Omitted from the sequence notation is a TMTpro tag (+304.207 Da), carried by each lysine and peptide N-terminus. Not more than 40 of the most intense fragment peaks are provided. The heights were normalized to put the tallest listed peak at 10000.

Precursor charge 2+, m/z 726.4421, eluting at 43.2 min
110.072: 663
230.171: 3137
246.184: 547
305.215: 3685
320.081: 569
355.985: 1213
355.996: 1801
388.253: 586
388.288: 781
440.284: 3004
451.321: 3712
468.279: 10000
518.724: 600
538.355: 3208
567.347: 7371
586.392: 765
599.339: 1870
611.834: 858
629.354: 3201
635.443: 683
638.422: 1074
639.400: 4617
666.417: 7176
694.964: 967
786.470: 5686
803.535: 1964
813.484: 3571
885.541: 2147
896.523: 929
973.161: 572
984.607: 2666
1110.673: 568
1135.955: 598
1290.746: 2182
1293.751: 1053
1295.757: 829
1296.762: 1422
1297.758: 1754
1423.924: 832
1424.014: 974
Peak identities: 451.32 [y1 +K] | 538.36 [y2 +S] | 639.40 [y3 +T] | 786.47 [y4 +F] | 885.54 [y5 +V] | 984.61 [y6 +V] | 468.28 [b1 +Y] | 567.35 [b2 +V] | 666.42 [b3 +V] | 813.48 [b4 +F] | 896.52 [b5-H2O] | 440.28 [a1] | 638.42 [a3] | 305.22 [cleaved tag]
Best candidate: YVVFTSK
Estimated probability: 0.99
Other contenders: none found
Chemical formula: C57[13C]14H112N10[15N]4O17
Calculated monoisotopic mass: 1450.8681 Da
Precursor error: +1.1 ppm
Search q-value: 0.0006
From protein: Plasma alpha-L-fucosidase (Fuca2, Q99KR8)

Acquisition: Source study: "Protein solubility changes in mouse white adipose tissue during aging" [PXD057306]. This one is from Mus musculus. Recorded for this sample: run type: fraction series; material: white adipose tissue; fraction: basic pH reverse phase fraction 40. For digestion, trypsin was used. Recorded with HCD fragmentation (instrument: Q Exactive HF).